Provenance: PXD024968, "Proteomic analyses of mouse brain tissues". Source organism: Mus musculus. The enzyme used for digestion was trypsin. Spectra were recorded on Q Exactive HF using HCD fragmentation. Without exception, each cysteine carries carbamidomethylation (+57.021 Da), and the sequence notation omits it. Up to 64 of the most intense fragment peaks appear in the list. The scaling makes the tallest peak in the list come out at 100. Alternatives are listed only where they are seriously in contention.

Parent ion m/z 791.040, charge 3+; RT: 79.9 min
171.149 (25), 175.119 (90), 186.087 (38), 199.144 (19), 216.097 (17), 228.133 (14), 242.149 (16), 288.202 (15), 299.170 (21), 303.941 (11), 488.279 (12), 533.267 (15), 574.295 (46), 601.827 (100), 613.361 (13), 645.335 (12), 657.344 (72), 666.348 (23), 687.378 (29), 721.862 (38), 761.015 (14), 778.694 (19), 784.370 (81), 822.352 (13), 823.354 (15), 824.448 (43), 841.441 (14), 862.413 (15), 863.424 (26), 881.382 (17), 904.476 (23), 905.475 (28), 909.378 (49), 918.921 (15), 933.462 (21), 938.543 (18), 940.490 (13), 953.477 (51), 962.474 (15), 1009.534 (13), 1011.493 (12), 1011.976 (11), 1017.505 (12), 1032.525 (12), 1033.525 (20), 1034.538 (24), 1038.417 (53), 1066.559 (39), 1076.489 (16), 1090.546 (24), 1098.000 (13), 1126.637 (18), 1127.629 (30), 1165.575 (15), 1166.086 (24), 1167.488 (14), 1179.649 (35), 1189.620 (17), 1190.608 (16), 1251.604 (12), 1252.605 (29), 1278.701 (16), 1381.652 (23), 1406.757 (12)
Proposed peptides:
  ANLM[Oxidation]QAEIEELRASLEQTER, carrying an aluminium ion in place of three protons (+23.958 Da) at an undetermined site [40%]
Peak annotations: y10++ at 601.827 | y1 at 175.119 | y11-H2O++ at 657.344 | b2 at 186.087 | y12-H2O++ at 721.862 | y11++ at 666.348 | y8 at 933.462 | b3 at 299.170 | y4 at 533.267